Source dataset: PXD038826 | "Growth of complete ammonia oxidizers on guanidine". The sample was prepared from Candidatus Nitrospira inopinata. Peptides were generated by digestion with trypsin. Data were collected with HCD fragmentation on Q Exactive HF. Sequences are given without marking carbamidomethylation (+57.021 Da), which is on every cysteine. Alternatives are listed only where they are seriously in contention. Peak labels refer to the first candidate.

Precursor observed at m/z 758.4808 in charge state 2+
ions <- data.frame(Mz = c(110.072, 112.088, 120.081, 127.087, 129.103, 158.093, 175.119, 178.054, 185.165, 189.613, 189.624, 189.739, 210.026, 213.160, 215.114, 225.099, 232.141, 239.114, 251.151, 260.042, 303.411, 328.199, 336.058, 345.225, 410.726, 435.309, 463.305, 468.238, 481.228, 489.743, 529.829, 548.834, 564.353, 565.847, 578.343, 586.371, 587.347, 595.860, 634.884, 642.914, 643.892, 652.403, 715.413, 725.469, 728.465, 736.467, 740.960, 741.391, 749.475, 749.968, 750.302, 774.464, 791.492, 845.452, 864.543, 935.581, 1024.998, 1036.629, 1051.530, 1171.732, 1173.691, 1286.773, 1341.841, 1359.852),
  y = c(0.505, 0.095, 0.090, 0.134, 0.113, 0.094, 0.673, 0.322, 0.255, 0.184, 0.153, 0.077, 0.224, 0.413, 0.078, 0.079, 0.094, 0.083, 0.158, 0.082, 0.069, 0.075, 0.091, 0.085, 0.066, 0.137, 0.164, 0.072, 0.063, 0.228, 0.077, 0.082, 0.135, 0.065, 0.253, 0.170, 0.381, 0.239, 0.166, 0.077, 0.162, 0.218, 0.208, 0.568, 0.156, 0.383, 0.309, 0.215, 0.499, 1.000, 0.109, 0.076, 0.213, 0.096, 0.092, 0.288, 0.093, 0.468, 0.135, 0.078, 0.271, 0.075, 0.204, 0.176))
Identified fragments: Imm-H (110.072), Imm-R-NH3 (112.088), y1-NH3 (158.093), y1 (175.119), a2 (185.165), b2 (213.160), y2-NH3 (215.114), y2 (232.141), HT internal (239.114), IH internal (251.151), y3-NH3 (328.199), y3 (345.225), a4 (435.309), b4 (463.305), b10++ (529.829), b5 (564.353), b11++ (586.371), y11-NH3++ (587.347), y11++ (595.860), b12++ (642.914), y12-NH3++ (643.892), y12++ (652.403), y7 (725.469), precursor-H2O++ (749.475), precursor-NH3++ (749.968), b7-NH3 (774.464), b7 (791.492), y8-NH3 (864.543), y9-NH3 (935.581), y10-NH3 (1036.629), b11 (1171.732), y11-NH3 (1173.691), y12-NH3 (1286.773), b13 (1341.841)
Proposed peptide: VIIHTARPGIIIGR [near certain, 99%]
Modified residues: none
Source protein: Small ribosomal subunit protein uS3 (rpsC, A0A0S4KW28)
Residues: 65-78
Taxon: Candidatus Nitrospira
Measured neutral mass: 1514.947 Da
Order not shown by the fragments: V1-I2, A6-R7, P8-I10